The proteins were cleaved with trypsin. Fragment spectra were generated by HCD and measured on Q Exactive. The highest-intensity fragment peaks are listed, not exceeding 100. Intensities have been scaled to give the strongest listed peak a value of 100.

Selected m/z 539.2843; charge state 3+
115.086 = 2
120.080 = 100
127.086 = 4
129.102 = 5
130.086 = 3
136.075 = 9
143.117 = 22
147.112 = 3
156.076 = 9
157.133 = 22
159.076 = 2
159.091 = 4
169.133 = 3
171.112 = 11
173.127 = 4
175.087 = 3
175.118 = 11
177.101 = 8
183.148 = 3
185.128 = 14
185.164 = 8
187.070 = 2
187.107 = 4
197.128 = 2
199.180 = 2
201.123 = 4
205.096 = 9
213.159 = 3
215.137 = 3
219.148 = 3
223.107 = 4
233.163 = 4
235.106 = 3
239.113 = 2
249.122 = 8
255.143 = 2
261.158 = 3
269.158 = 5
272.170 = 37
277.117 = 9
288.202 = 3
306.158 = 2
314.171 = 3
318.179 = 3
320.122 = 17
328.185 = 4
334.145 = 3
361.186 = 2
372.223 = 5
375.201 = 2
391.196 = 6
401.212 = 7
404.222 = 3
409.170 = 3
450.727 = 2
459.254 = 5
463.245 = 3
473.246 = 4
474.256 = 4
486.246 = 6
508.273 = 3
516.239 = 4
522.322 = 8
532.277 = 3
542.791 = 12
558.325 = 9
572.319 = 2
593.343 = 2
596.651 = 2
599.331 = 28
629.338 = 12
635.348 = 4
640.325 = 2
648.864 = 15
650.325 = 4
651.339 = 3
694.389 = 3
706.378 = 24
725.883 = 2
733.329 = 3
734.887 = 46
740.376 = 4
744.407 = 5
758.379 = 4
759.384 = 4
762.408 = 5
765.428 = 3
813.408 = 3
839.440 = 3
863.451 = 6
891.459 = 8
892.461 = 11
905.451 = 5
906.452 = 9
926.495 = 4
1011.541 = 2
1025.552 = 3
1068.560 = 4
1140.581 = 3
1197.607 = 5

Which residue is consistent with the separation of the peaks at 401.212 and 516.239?
The separation is 115.027, consistent with aspartate (D) at residue mass 115.027.

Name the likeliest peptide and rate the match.
FGDVLIAIRDDEPR - near certain, 99%

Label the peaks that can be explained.
175.118 = y1, 272.170 = y2, 401.212 = y3, 516.239 = y4, 450.727 = y7(2+), 486.246 = y8(2+), 542.791 = y9(2+), 599.331 = y10(2+), 648.864 = y11(2+), 706.378 = y12(2+), 734.887 = y13(2+), 205.096 = b2, 320.122 = b3, 532.277 = b5, 255.143 = y2-NH3, 725.883 = y13-H2O(2+), 177.101 = a2, 157.133 = internal IA-CO, 185.128 = internal IA, 185.164 = internal VL-CO, 213.159 = internal VL, 328.185 = internal DVL, 120.080 = immonium F

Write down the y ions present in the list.
y1, y2, y3, y4, y7, y8, y9, y10, y11, y12 and y13.

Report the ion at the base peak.
That's immonium F at m/z 120.080, in other words the immonium ion of phenylalanine.

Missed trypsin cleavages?
Yes, 1; the enzyme did not cut after R9.

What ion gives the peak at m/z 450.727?
Peak m/z 450.727 -> y7(2+): the last 7 residues (IRDDEPR), charge 2+.